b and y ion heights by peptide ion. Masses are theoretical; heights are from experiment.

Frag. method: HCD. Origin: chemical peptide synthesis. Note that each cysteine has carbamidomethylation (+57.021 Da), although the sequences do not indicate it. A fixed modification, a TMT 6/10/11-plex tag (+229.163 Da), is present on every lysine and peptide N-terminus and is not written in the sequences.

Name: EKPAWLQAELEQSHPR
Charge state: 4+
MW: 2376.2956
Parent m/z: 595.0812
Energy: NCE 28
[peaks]
592.366[100] "b6++"
756.435[88] "b9++"
535.824[86] "b5++"
656.395[72] "b7++"
691.913[46] "b8++"
272.172[41] "y2"
624.321[40] "y5"
753.364[38] "y6"
496.263[28] "y4"
433.728[22] "y7++"
866.448[20] "y7"
442.784[18] "b4++"
812.977[16] "b10++"
409.231[13] "y3"
877.498[13] "b11++"
1066.528[12] "y9"
702.718[10] "b14+++"
377.186[9] "y6++"
533.767[9] "y9++"
995.490[9] "y8"
498.249[8] "y8++"
312.664[7] "y5++"
358.739[6] "b2++"
985.043[5] "b13++"
205.119[4] "y3++"
248.635[4] "y4++"
597.797[4] "y10++"
175.119[3] "y1"
941.527[2] "b12++"
1194.586[2] "y10"
654.339[1] "y11++"
716.471[1] "b2"
831.423[1] "y14++"

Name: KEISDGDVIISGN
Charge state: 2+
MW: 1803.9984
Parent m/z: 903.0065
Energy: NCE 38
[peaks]
602.335[100] "b7++"
651.869[31] "b8++"
708.411[8] "b9++"
1203.662[8] "b7"
133.061[4] "y1"
277.114[3] "y3"
1302.731[3] "b8"
190.082[2] "y2"
587.428[2] "b1"
716.471[2] "b2"
1031.614[2] "b5"
544.821[1] "b6++"

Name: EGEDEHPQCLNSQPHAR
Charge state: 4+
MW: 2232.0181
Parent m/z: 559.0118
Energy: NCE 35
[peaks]
480.268[100] "y4"
656.277[40] "b9++"
576.262[35] "b8++"
660.304[34] "b4"
926.405[34] "b6"
789.346[31] "b5"
240.638[22] "y4++"
769.841[17] "b11++"
383.215[16] "y3"
712.819[16] "b10++"
463.706[13] "b6++"
175.119[11] "y1"
246.156[11] "y2"
695.358[11] "y6"
813.357[8] "b12++"
809.401[7] "y7"
1082.516[5] "y9"
545.277[4] "b3"
608.326[4] "y5"
654.317[4] "y11++"
192.111[3] "y3++"
359.213[3] "b1"
512.233[3] "b7++"
416.234[2] "b2"
436.547[2] "y11+++"
922.485[2] "y8"
348.183[1] "y6++"
877.386[1] "b13++"
1151.517[1] "b8"

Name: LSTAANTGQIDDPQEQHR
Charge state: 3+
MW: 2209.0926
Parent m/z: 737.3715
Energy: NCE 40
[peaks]
794.390[100] "y6"
602.371[58] "b4"
673.408[51] "b5"
787.451[31] "b6"
531.334[28] "b3"
175.119[25] "y1"
343.254[13] "b1"
440.236[13] "y3"
430.286[12] "b2"
569.279[11] "y4"
697.338[10] "y5"
1024.444[10] "y8"
312.178[9] "y2"
397.699[9] "y6++"
909.417[9] "y7"
945.520[9] "b8"
888.499[6] "b7"
1073.579[6] "b9"
1137.528[5] "y9"
1322.608[2] "y11"

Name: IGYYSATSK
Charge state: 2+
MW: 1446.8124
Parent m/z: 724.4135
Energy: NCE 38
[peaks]
564.355[100] "y3"
343.254[98] "b1"
400.276[79] "b2"
376.276[68] "y1"
563.339[63] "b3"
885.488[60] "y6"
463.308[56] "y2"
722.425[53] "y5"
726.402[37] "b4"
635.393[36] "y4"
1105.573[24] "y8"
813.434[22] "b5"
884.472[19] "b6"
985.519[8] "b7"
1048.551[7] "y7"
1072.551[7] "b8"

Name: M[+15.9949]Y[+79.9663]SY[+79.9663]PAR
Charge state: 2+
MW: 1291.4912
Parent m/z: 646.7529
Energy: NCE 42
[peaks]
175.119[100] "y1"
343.209[41] "y3"
586.238[13] "y4"
673.271[12] "y5"
916.300[11] "y6"
246.156[7] "y2"
377.206[5] "b1"
620.235[4] "b2"
707.267[4] "b3"
950.297[3] "b4"

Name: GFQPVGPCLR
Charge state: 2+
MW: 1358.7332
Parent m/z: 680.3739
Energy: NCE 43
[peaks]
562.319[100] "b3"
175.119[66] "y1"
287.192[63] "b1"
434.260[60] "b2"
798.429[32] "y7"
602.308[18] "y5"
288.203[16] "y2"
758.440[14] "b5"
545.286[13] "y4"
815.461[13] "b6"
659.371[9] "b4"
701.376[5] "y6"
926.488[4] "y8"
1073.556[4] "y9"
448.234[2] "y3"
1072.545[1] "b8"

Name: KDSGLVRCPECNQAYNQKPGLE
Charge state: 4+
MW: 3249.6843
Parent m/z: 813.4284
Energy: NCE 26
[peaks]
946.165[100] "b18+++"
415.219[95] "y4"
692.024[50] "b14+++"
668.345[27] "b13+++"
746.378[22] "b15+++"
772.477[19] "y5"
351.731[17] "b2++"
784.393[14] "b16+++"
827.079[14] "b17+++"
1014.578[12] "y7"
1037.532[11] "b14++"
1177.641[9] "y8"
900.535[8] "y6"
589.324[5] "y8++"
507.793[4] "y7++"
534.301[4] "b10+++"
587.644[4] "b11+++"
1119.064[4] "b15++"
1176.085[4] "b16++"
1248.679[4] "y9"
261.145[3] "y2"

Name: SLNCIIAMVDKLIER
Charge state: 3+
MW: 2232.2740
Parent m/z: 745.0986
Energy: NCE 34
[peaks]
444.297[100] "y5++"
175.119[40] "y1"
817.444[29] "b5"
704.360[28] "b4"
1030.088[23] "b14++"
544.329[13] "b3"
317.202[12] "b1"
708.926[11] "y10++"
930.528[11] "b6"
430.286[10] "b2"
652.384[10] "y9++"
1001.565[10] "b7"
852.483[9] "b11++"
1303.760[9] "y9"
616.865[8] "y8++"
909.025[8] "b12++"
959.047[8] "y14++"
1346.701[8] "b10"
845.483[7] "y12++"
887.588[7] "y5"
902.505[7] "y13++"
1101.683[6] "y7"
304.162[5] "y2"
417.246[5] "y3"
501.811[5] "y6++"
965.567[5] "b13++"
1232.723[5] "y8"
530.330[4] "y4"
551.345[4] "y7++"
1416.845[4] "y10"
765.468[3] "y11++"
1132.606[3] "b8"
1231.674[1] "b9"

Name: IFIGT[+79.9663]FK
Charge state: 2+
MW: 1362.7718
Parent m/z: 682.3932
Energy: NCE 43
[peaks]
343.254[100] "b1"
490.323[78] "b2"
376.276[45] "y1"
523.344[35] "y2"
603.407[24] "b3"
660.428[12] "b4"

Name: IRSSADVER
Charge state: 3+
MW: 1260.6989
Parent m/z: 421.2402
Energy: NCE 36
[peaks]
430.245[100] "b6++"
175.119[53] "y1"
403.230[37] "y3"
518.257[27] "y4"
544.301[18] "b8++"
589.294[11] "y5"
479.780[10] "b7++"
250.181[9] "b2++"
763.358[9] "y7"
304.162[8] "y2"
676.326[8] "y6"
343.254[7] "b1"
372.732[4] "b5++"
859.484[4] "b6"
293.697[3] "b3++"
337.213[1] "b4++"